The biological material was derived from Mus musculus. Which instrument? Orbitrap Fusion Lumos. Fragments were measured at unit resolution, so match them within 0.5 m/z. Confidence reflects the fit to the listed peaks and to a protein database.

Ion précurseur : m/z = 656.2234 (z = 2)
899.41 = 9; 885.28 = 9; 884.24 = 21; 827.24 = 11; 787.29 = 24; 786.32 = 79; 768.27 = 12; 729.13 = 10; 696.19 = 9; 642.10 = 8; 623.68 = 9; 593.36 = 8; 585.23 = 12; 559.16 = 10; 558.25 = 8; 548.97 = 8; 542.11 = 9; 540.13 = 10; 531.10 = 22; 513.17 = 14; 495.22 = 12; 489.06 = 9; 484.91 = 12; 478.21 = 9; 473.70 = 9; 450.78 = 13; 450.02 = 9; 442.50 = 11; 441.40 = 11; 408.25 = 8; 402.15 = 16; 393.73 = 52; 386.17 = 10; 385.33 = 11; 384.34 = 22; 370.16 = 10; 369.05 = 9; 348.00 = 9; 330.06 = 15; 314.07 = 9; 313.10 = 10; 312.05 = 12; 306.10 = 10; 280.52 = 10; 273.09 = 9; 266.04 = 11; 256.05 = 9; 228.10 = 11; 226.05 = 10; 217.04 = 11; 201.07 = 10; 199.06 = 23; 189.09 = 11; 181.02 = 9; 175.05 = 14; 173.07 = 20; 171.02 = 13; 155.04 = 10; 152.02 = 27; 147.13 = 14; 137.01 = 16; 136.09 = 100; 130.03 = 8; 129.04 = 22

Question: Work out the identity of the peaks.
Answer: 147.13 is y1 +K, 217.04 is b2 +ES, 330.06 is b3 +L, 129.04 is y1-H2O, 273.09 is y3-H3PO4, 402.15 is y4-H3PO4, 531.10 is y5-H3PO4, 827.24 is y7-H3PO4, 884.24 is y8-H3PO4, 199.06 is b2-H2O, 312.05 is b3-H2O, 369.05 is b4-H2O, 585.23 is b6-H3PO4, 189.09 is a2, 885.28 is y8-H3PO4 isotope

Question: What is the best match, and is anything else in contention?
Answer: ESLGS(ph)EEES(ph)GK
Conf.: 99%
Not ruled out: none

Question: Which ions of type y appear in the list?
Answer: y1.

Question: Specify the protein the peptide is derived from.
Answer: FACT complex subunit SPT16 (Supt16h, Q920B9), residues 978 to 988.

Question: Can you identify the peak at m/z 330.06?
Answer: m/z: 330.06 | Ion: b3 | Description: the first 3 residues (ESL), charge 1+